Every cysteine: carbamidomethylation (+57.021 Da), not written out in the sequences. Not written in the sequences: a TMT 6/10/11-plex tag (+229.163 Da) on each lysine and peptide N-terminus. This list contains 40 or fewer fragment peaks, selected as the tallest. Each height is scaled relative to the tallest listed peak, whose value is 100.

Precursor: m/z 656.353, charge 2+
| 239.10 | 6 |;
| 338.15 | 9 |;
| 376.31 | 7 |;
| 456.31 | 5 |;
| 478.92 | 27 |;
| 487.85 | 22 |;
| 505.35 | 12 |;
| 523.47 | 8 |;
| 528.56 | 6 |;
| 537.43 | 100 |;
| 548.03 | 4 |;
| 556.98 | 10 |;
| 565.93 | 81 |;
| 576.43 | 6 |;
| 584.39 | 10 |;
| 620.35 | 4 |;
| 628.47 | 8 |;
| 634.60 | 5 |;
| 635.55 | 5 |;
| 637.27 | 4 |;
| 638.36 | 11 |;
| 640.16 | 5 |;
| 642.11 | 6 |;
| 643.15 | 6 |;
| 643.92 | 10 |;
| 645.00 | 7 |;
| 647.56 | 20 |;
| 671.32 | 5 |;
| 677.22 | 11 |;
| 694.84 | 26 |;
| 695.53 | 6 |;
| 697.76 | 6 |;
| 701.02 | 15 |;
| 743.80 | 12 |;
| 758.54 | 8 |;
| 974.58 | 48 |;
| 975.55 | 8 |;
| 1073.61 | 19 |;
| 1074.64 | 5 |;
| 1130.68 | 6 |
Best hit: ILQSSSEVGY
Estimated confidence: very strong, 99%
Modifications: only the fixed ones; Molecular formula: C55[13C]4H95N12[15N]O20; Theoretical neutral mass: 1310.6921 Da; Explained intensity: 26%; Backbone bonds with an ion: 7 of 9; Source protein: 60 kDa heat shock protein, mitochondrial (Hspd1, P63038); Organism: Mus musculus; Residues the ladder does not order: I1-L2, S6-E7
Explained peaks: 239.10 y_2 +GY, 338.15 y_3 +V, 456.31 b_2 +IL, 584.39 b_3 +Q, 671.32 b_4 +S, 758.54 b_5 +S, 974.58 b_7 +SE, 1073.61 b_8 +V, 1130.68 b_9 +G, 647.56 parent-H2O++, 975.55 b_7 isotope, 1074.64 b_8 isotope

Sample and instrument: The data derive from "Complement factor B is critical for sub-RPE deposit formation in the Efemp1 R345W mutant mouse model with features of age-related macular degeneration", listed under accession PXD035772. The sample analysed here came from Mus musculus. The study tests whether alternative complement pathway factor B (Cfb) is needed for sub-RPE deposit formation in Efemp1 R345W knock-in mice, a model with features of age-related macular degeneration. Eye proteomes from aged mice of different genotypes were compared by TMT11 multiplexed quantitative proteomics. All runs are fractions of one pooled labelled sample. The protease here was trypsin. Instrument: Orbitrap Fusion Lumos (fragmentation by CID). Fragment tolerance: 0.5 m/z.